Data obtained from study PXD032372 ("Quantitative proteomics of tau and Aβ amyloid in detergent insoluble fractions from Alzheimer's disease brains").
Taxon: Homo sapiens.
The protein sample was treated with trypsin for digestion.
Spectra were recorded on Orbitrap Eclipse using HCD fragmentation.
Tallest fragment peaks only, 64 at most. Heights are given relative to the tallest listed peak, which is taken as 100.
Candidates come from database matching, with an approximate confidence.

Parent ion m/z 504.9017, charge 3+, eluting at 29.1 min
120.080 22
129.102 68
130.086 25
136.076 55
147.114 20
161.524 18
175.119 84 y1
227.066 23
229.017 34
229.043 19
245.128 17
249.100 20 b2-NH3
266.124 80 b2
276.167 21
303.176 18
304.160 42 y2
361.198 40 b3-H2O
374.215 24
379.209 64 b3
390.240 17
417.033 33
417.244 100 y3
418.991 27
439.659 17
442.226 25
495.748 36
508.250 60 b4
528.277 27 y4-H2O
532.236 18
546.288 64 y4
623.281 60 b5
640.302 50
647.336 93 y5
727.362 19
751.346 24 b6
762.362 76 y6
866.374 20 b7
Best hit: HQLEDQDTEIER
Reliability: 99%
Formula: C61H97N19O26 | Calculated monoisotopic mass: 1511.6852 Da | Matched intensity: 58% | Backbone bonds with an ion: 10 of 11 | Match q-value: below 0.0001 | Protein: Ras-specific guanine nucleotide-releasing factor 2 (RASGRF2, O14827) | Position in protein: 166-177 | Order not fixed by the main ion series: H1-Q2